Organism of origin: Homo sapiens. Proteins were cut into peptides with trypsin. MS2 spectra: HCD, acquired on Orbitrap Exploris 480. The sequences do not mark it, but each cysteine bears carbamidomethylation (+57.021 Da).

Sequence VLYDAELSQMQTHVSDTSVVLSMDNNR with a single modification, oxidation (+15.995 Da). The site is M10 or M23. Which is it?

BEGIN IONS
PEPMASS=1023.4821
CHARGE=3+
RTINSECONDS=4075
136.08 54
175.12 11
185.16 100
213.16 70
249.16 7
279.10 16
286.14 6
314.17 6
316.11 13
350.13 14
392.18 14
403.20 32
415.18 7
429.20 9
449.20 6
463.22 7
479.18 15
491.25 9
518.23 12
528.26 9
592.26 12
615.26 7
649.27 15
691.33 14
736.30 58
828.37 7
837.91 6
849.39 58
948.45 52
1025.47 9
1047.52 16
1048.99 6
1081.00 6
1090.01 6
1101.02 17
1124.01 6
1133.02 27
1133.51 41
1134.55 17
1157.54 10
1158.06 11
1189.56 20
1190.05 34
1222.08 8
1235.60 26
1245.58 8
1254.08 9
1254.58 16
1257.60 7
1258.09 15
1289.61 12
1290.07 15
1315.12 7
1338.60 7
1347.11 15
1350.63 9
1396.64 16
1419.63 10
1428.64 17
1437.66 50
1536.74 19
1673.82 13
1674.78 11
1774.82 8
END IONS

Compatible with y6 at 736.30, y7 at 849.39 and y8 at 948.45: M10. Not compatible: M23. The site of modification is M10; the peptide is VLYDAELSQM(ox)QTHVSDTSVVLSMDNNR.

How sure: 0.99
Fragment assignments: y1 +R 175.12, y3 +NN 403.20, y4 +D 518.23, y5 +M 649.27, y6 +S 736.30, y7 +L 849.39, y8 +V 948.45, y9 +V 1047.52, y10 +S 1134.55, y11 +T 1235.60, y12 +D 1350.63, y13 +S 1437.66, y14 +V 1536.74, y15 +H 1673.82, y16 +T 1774.82, y18++ +M(ox)Q 1025.47, y20++ +SQ 1133.02, y21++ +L 1189.56, y22++ +E 1254.08, y23++ +A 1289.61, y24++ +D 1347.11, y25++ +Y 1428.64, b2 +VL 213.16, b4 +YD 491.25, b6 +AE 691.33, y13-H2O 1419.63, y19-NH3++ 1081.00, y20-CH4SO++ 1101.02, y20-H2O++ 1124.01, y22-CH4SO++ 1222.08, y22-NH3++ 1245.58, y23-CH4SO++ 1257.60, y24-NH3++ 1338.60, y25-CH4SO++ 1396.64, b21-H2O++ 1158.06, a2 185.16, internal YD 279.10, internal AEL 314.17, internal DAE 316.11, internal YDA 350.13, internal LYD 392.18, internal DAEL 429.20, internal LYDA 463.22, internal YDAE 479.18, Y immonium 136.08, y21++ isotope 1190.05, y22++ isotope 1254.58, y23-CH4SO++ isotope 1258.09